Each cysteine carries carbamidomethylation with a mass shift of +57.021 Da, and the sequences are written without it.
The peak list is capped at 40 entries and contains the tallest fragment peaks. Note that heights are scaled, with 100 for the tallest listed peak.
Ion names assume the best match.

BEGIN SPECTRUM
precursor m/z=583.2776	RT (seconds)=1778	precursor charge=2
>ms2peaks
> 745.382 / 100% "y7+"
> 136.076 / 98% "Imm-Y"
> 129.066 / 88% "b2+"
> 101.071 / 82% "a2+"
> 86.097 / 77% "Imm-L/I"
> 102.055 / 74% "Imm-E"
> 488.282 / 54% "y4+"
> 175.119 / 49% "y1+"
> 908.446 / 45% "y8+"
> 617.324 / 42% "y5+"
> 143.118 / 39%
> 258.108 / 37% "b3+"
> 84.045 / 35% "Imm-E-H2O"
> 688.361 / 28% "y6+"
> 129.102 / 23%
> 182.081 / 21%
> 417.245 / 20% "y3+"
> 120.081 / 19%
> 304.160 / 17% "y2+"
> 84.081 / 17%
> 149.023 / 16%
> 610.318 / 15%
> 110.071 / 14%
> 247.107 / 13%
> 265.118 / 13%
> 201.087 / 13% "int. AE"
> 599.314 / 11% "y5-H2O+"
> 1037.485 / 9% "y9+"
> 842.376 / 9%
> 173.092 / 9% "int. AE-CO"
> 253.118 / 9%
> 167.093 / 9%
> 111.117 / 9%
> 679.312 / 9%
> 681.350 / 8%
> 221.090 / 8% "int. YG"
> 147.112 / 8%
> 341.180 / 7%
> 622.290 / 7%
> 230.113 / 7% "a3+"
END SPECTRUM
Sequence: GAEYGAEALER
Match confidence: 99%
Calculated monoisotopic mass: 1164.5411 Da
Error: -0.4 ppm
Order taken from the database: G1-A2

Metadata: Conditions of this sample: material: lung. The protease here was trypsin. Which fragmentation method? HCD.